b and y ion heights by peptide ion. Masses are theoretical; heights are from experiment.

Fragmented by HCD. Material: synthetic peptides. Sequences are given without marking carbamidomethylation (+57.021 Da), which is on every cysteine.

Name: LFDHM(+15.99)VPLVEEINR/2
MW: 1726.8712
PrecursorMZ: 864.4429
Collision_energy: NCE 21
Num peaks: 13
175.119 37 y1
513.246 13 b4
531.289 12 y4
660.281 20 b5
676.853 49 y11^2+
734.367 34 y12^2+
759.349 68 b6
807.901 7 y13^2+
969.536 100 y8
1068.605 30 y9
1197.597 5 b10
1215.640 17 y10
1553.767 17 b13

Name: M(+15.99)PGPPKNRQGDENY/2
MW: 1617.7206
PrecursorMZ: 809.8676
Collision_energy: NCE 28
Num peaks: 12
245.095 29 b2
302.117 14 b3
597.788 30 b11^2+
659.313 44 y11^2+
662.309 9 b12^2+
687.823 100 y12^2+
719.331 19 b13^2+
736.350 11 y13^2+
995.418 13 y8
1220.565 17 y10
1317.618 26 y11
1374.640 14 y12

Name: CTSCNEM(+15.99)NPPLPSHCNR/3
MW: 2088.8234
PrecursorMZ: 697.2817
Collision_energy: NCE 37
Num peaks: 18
175.119 7 y1
262.086 17 b2
293.629 5 y4^2+
337.145 3 y5^2+
349.118 6 b3
385.672 24 y6^2+
449.193 8 y3
490.740 6 y8^2+
539.267 46 y9^2+
586.251 8 y4
673.283 13 y5
770.336 100 y6
883.420 15 y7
899.269 3 b7
980.473 53 y8
1013.312 5 b8
1077.526 46 y9
1191.569 5 y10

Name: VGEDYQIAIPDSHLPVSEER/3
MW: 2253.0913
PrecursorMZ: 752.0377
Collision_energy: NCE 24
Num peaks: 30
157.097 7 b2
175.119 3 y1
286.140 7 b3
304.162 4 y2
401.167 11 b4
483.754 2 y8^2+
520.236 4 y4
527.270 14 y9^2+
564.230 6 b5
584.783 1 y10^2+
619.305 3 y5
633.310 100 y11^2+
689.852 26 y12^2+
692.289 8 b6
713.336 5 b13^2+
716.357 41 y6
725.370 58 y13^2+
769.878 4 b14^2+
781.912 40 y14^2+
805.373 11 b7
829.441 8 y7
845.942 21 y15^2+
876.410 9 b8
927.473 12 y16^2+
984.987 11 y17^2+
989.494 10 b9
1049.508 4 y18^2+
1053.532 2 y9
1078.019 12 y19^2+
1265.612 14 y11

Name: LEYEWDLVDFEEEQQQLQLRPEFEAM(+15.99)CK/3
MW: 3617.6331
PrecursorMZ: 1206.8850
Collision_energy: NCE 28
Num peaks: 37
147.113 4 y1
243.134 100 b2
307.143 27 y2
406.197 35 b3
454.179 10 y3
525.216 20 y4
535.240 32 b4
592.265 12 y9^2+
648.807 5 y10^2+
654.259 4 y5
712.837 9 y11^2+
721.319 10 b5
769.379 5 y12^2+
801.327 6 y6
833.408 3 y13^2+
836.346 22 b6
897.437 6 y14^2+
949.430 13 b7
961.467 7 y15^2+
1025.988 9 y16^2+
1027.422 22 y8
1048.499 3 b8
1090.509 9 y17^2+
1155.031 13 y18^2+
1183.523 13 y9
1228.565 21 y19^2+
1286.078 31 y20^2+
1296.608 7 y10
1296.616 7 b20^2+
1335.612 20 y21^2+
1392.154 8 y22^2+
1409.664 4 b22^2+
1424.666 11 y11
1449.668 11 y23^2+
1537.750 5 y12
1542.708 6 y24^2+
1665.809 3 y13

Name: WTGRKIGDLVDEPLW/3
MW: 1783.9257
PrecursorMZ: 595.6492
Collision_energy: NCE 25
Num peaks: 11
205.097 74 y1
288.134 3 b2
318.181 6 y2
415.234 3 y3
501.257 2 b4
563.822 3 b10^2+
621.336 12 b11^2+
685.857 43 b12^2+
734.383 24 b13^2+
790.925 100 b14^2+
871.456 13 y7

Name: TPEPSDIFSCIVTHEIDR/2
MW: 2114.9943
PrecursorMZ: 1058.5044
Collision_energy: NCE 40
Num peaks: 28
175.119 74 y1
199.108 100 b2
290.146 15 y2
328.150 44 b3
403.230 34 y3
425.203 2 b4
512.235 6 b5
532.273 39 y4
571.785 2 y9^2+
615.301 4 y10^2+
627.262 18 b6
669.331 43 y5
688.835 5 y11^2+
740.346 9 b7
770.379 56 y6
846.406 3 y14^2+
869.448 51 y7
894.933 5 y15^2+
974.447 9 b9
982.532 31 y8
1142.562 39 y9
1229.594 82 y10
1376.663 85 y11
1489.747 28 y12
1604.774 11 y13
1691.806 12 y14
1788.859 24 y15
1917.901 3 y16

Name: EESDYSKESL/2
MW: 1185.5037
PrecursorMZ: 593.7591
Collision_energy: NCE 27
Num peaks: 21
132.102 39 y1
219.134 46 y2
259.092 46 b2
346.124 3 b3
348.177 5 y3
363.687 4 y6^2+
421.201 2 y7^2+
461.151 5 b4
464.717 10 y8^2+
476.271 31 y4
484.696 1 b8^2+
529.238 2 y9^2+
563.304 100 y5
624.215 3 b5
726.367 59 y6
839.342 2 b7
841.394 29 y7
928.426 77 y8
968.384 8 b8
1055.416 7 b9
1057.468 3 y9

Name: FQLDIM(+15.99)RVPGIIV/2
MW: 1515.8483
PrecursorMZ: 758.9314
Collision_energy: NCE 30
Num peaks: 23
118.086 3 y1
231.170 51 y2
276.134 100 b2
389.218 13 b3
460.737 3 b7^2+
498.329 46 y5
504.245 11 b4
510.271 9 b8^2+
558.797 3 b9^2+
587.308 39 b10^2+
597.397 3 y6
617.329 2 b5
643.850 33 b11^2+
700.392 5 b12^2+
753.498 8 y7
900.534 16 y8
920.466 17 b7
1013.618 11 y9
1019.534 64 b8
1128.645 25 y10
1173.609 16 b10
1241.729 37 y11
1286.693 46 b11

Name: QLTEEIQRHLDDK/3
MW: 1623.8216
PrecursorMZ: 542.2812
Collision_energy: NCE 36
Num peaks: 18
147.113 77 y1
242.150 25 b2
262.140 100 y2
377.167 23 y3
456.238 11 y7^2+
472.240 3 b4
490.251 14 y4
512.780 12 y8^2+
568.296 15 b9^2+
577.302 31 y9^2+
627.310 6 y5
641.823 28 y10^2+
692.347 51 y11^2+
748.889 4 y12^2+
783.411 11 y6
911.469 11 y7
1024.553 10 y8
1153.596 6 y9

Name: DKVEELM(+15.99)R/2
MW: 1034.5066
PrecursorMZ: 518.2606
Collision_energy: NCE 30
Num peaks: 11
175.119 12 y1
244.129 52 b2
322.154 5 y2
343.198 36 b3
435.238 12 y3
460.747 39 y7^2+
472.240 10 b4
564.281 27 y4
601.283 4 b5
693.324 96 y5
792.392 100 y6

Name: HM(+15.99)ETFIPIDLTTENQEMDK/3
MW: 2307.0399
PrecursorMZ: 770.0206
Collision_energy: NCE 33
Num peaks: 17
147.113 18 y1
262.140 10 y2
285.102 4 b2
393.180 7 y3
436.702 3 b7^2+
515.192 5 b4
522.223 3 y4
650.281 4 y5
662.260 39 b5
764.324 19 y6
775.344 100 b6
893.367 10 y7
985.481 4 b8
994.415 29 y8
1095.462 22 y9
1100.508 14 b9
1323.573 12 y11